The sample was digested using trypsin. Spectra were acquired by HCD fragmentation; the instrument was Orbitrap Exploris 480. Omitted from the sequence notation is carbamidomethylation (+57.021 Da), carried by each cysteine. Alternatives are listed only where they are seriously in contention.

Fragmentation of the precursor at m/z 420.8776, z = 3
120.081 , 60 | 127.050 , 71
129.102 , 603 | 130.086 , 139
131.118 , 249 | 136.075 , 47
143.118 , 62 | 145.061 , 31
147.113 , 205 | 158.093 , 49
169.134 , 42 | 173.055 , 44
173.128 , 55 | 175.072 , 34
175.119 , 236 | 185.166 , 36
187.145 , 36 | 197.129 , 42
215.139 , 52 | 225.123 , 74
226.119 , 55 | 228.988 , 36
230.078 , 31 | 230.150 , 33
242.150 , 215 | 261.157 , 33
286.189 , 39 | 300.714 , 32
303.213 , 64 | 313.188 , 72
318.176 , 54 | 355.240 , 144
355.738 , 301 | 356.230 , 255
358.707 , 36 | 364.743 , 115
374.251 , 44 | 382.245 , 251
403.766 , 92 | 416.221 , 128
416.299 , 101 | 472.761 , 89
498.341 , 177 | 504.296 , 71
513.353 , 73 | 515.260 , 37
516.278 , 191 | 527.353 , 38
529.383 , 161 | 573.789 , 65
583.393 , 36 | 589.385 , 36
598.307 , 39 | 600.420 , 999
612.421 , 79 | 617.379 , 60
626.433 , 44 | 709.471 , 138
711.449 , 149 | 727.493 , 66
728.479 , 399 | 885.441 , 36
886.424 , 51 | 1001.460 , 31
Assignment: GGDSLDREIGNK (90%)
Mods: none
Calculated monoisotopic mass: 1259.6106 Da
Intensity explained: 21%
Residues the ladder does not order: R7-I9
Interpreted peaks:
129.102	y1-H2O
147.113	y1
516.278	y9(2+)
130.086	y1-NH3
416.221	y7(2+)
472.761	y8(2+)
573.789	y10(2+)
318.176	y3
358.707	y6(2+)
261.157	y2
230.078	b3